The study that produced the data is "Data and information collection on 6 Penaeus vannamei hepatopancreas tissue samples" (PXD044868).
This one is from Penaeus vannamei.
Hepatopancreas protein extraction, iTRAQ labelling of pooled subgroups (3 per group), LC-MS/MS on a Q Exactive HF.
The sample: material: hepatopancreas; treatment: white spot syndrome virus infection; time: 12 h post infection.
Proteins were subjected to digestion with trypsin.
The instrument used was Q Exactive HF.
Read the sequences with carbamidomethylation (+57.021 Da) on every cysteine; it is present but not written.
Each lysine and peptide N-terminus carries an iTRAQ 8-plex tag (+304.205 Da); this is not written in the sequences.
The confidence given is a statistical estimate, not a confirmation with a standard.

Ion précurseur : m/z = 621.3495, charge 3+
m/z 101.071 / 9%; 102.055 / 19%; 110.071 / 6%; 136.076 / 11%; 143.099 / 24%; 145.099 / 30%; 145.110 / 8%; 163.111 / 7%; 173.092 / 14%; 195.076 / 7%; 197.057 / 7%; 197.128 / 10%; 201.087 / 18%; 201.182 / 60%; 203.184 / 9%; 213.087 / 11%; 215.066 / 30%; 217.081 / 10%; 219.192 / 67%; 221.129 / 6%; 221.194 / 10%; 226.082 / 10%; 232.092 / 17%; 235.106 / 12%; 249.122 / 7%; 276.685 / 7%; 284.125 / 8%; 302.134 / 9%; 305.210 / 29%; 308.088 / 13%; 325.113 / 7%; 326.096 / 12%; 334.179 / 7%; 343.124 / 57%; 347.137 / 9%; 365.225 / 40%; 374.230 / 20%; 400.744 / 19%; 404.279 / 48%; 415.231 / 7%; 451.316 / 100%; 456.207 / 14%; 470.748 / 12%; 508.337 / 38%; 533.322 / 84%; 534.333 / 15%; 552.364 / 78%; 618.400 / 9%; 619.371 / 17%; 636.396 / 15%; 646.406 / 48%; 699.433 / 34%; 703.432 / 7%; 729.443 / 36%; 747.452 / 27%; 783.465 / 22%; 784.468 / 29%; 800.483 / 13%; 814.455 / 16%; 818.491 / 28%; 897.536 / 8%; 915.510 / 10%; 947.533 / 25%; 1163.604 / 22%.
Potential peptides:
- VEITAETDFTK: 0.99
PTMs: only the fixed ones; Backbone bonds with an ion: 10 of 10; Protein match: T-complex protein 1 subunit gamma (C7M84_004987, A0A3R7MH58); Residues: 258-268; Precursor neutral mass: 1861.027 Da; Residues the ladder does not order: none
Assigned peaks: y1 (451.316); b2 (533.322); y2 (552.364); b1 (404.279); b3 (646.406); b4-H2O (729.443); y3 (699.433); intact tag (305.210); b5 (818.491); b4 (747.452); b6 (947.533); b8 (1163.604); E immonium (102.055); AE internal (201.087); y4 (814.455); TA internal (173.092); b5-H2O (800.483); y5 (915.510); TD internal (217.081); TAE internal (302.134); TAE-H2O internal (284.125); FT internal (249.122); y2++ (276.685); FT-CO internal (221.129)